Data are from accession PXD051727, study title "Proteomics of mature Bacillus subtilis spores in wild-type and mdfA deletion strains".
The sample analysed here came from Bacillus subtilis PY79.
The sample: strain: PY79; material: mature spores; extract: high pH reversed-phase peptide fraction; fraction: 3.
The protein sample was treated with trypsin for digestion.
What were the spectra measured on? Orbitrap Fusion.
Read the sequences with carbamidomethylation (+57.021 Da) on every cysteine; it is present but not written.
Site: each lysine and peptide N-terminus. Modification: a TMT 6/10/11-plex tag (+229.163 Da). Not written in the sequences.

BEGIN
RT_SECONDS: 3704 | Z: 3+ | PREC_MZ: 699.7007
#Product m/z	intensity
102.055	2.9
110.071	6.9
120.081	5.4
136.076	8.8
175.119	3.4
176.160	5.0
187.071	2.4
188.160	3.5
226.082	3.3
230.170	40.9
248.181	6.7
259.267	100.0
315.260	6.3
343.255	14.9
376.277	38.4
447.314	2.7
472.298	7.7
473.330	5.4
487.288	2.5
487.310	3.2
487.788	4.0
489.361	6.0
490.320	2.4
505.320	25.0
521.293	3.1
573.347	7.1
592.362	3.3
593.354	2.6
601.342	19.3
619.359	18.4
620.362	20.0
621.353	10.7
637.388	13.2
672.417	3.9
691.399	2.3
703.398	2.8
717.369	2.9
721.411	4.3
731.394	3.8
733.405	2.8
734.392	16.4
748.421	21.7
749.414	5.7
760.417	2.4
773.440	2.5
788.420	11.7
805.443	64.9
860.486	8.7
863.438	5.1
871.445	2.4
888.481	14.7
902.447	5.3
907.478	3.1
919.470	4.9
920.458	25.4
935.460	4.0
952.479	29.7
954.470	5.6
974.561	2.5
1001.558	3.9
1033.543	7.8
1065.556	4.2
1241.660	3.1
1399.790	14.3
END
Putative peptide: LYNQGM(+15.99)ILGENNEK
Match probability: 90%
Alternatives: none in contention
Modifications: oxidation on M6
Chemical formula: C85[13C]8H151N21[15N]2O29S
Theoretical neutral mass: 2096.0978 Da
Precursor mass error: -8.3 ppm
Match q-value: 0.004
From protein: Leucine--tRNA ligase (leuS, P36430)
Protein positions: 563-576
Taxon: Bacillus subtilis
Precursor neutral mass: 2096.080 Da
Order taken from the database: Y2-N3, G9-E10
Peak assignments:
102.055 → imm(E)
136.076 → imm(Y)
187.071 → int GE
230.170 → tag ion
315.260 → a1
343.255 → b1
376.277 → y1
487.310 → y2-H2O
505.320 → y2
592.362 → a3
619.359 → y3
620.362 → b3
731.394 → b4-NH3
733.405 → y4
748.421 → b4
788.420 → b5-NH3
805.443 → b5
888.481 → b6-CH4SO
902.447 → y6-NH3
919.470 → y6
935.460 → b6-NH3
952.479 → b6
1001.558 → b7-CH4SO
1065.556 → b7